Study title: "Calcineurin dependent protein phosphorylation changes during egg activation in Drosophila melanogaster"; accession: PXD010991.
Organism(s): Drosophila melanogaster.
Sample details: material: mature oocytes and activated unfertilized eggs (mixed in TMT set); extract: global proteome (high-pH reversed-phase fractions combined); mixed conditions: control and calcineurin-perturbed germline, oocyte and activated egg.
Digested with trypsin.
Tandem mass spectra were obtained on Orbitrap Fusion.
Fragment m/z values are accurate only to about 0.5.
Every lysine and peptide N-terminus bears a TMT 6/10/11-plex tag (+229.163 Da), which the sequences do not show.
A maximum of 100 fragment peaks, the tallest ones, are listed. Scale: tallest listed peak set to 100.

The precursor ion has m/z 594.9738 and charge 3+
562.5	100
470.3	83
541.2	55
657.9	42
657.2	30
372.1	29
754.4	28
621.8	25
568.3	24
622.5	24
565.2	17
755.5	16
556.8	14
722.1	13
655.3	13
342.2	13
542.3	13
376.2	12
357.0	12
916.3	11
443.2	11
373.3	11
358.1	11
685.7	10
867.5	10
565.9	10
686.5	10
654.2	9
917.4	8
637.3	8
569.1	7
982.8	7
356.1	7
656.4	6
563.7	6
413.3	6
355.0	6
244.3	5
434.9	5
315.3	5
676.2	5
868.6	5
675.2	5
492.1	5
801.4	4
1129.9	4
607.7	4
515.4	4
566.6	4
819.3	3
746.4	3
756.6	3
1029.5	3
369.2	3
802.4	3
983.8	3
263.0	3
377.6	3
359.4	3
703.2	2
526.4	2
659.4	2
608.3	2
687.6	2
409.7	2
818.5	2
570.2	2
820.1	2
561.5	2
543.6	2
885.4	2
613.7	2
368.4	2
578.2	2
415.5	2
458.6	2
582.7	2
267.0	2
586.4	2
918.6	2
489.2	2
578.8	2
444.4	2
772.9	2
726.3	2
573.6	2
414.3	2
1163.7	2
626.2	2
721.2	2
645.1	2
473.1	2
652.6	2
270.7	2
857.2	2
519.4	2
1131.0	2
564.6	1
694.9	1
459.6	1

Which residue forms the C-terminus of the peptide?
The residue is arginine (R).

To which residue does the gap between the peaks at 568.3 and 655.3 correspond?
The two peaks differ by 87.0; this matches serine (S), residue mass 87.0.

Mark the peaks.
m/z 342.2: y2
m/z 372.1: y4-H3PO4
m/z 409.7: y8-H3PO4^2
m/z 443.2: y5-H3PO4
m/z 470.3: y4
m/z 541.2: y5
m/z 542.3: y5 13C
m/z 562.5: prec-H3PO4^3
m/z 565.2: b8^2 or y10^2
m/z 568.3: b3
m/z 569.1: b3 13C
m/z 608.3: y11^2
m/z 621.8: b9^2
m/z 654.2: y6
m/z 655.3: b4
m/z 656.4: b4 13C
m/z 657.9: b10^2
m/z 685.7: b11^2
m/z 703.2: y7-H3PO4
m/z 754.4: b5
m/z 755.5: b5 13C
m/z 801.4: y7
m/z 867.5: b6
m/z 868.6: b6 13C
m/z 916.3: y8
m/z 917.4: y8 13C
m/z 1029.5: y9

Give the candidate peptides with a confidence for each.
QPISVLDM(+15.99)LAGAS(+79.97)R (prob. 99%)

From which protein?
Trailer hitch, isoform H (tral, M9PF20), residues 206 to 219.

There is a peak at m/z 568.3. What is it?
Ion: b3. m/z: 568.3. Corresponds to the first 3 residues (QPI), charge 1+.

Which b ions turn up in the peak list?
b3, b4, b5, b6, b9, b10 and b11.

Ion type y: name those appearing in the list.
y2, y4, y5, y6, y7, y8, y9 and y11.